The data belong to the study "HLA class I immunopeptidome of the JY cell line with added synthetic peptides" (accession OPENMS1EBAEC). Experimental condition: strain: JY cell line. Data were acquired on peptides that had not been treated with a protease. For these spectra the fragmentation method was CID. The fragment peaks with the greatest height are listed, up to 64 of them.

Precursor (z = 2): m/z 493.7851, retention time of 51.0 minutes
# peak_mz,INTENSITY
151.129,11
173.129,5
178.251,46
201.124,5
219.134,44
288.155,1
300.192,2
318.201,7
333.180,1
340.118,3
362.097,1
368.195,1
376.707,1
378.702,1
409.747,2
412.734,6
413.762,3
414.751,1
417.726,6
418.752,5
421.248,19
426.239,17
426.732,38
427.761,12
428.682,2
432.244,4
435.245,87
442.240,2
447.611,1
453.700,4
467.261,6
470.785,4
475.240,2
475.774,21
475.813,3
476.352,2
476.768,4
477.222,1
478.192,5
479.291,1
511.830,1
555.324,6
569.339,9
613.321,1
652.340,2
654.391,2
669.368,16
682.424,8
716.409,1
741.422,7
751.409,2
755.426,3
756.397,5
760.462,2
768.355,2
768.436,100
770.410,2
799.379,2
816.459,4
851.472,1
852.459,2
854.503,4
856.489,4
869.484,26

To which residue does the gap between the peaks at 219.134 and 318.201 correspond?
They sit 99.067 apart, and that matches valine (V) (residue mass 99.068).

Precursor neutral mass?
(m/z − 1.00728) × 2 = 985.556 Da.

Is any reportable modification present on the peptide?
No modification to report.

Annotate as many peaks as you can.
y(2) +TV = 219.134, y(3) +V = 318.201, y(4) +N = 432.244, y(7) +DRL = 816.459, b(4) = 442.240, b(5) +L = 555.324, b(6) +N = 669.368, b(7) +V = 768.436, b(8) +T = 869.484, b(8)^2+ = 435.245, y(2)-H2O = 201.124, y(3)-H2O = 300.192, b(6)-NH3 = 652.340, b(7)-NH3 = 751.409, b(8)-H2O = 851.472, b(8)-NH3 = 852.459, b(8)-H2O^2+ = 426.239, b(8)-NH3^2+ = 426.732

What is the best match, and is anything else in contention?
GLDRLNVTV
Assignment confidence: 99%

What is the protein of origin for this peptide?
Hexokinase-1 (HK1, P19367), residues 850 to 858.

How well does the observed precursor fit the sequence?
By calculation the m/z is 493.7851, which means an error of 0.0 ppm.

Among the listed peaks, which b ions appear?
b4, b5, b6, b7 and b8.

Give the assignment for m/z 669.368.
Ion b(6) is the peak at m/z 669.368: the first 6 residues (GLDRLN), charge 1+.